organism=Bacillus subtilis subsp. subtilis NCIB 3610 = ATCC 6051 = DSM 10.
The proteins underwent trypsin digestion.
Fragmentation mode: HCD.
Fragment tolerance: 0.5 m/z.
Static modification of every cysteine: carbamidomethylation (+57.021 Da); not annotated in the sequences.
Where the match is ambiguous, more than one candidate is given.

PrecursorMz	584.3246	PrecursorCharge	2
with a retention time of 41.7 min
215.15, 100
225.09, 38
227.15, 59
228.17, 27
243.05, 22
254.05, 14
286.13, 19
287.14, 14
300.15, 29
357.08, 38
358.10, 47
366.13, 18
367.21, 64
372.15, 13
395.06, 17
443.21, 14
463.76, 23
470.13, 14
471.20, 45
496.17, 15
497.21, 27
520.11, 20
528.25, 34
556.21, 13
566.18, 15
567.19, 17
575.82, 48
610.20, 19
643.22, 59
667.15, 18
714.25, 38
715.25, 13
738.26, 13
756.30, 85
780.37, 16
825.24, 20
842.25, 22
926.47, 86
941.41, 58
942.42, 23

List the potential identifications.
LIVQAFEYGK
Probability correct: 0.99

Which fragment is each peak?
| m/z | ion |
|---|---|
| 227.15 | b2 |
| 358.10 | y6^2 |
| 367.21 | y3 |
| 471.20 | y8^2 |
| 496.17 | y4 |
| 528.25 | y9^2 |
| 643.22 | y5 |
| 714.25 | y6 |
| 715.25 | y6+i |
| 842.25 | y7 |
| 941.41 | y8 |
| 942.42 | y8+i |

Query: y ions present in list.
y3, y4, y5, y6, y7, y8 and y9.

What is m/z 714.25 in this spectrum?
The ion y6 gives the peak at m/z 714.25; it corresponds to the last 6 residues (AFEYGK), charge 1+.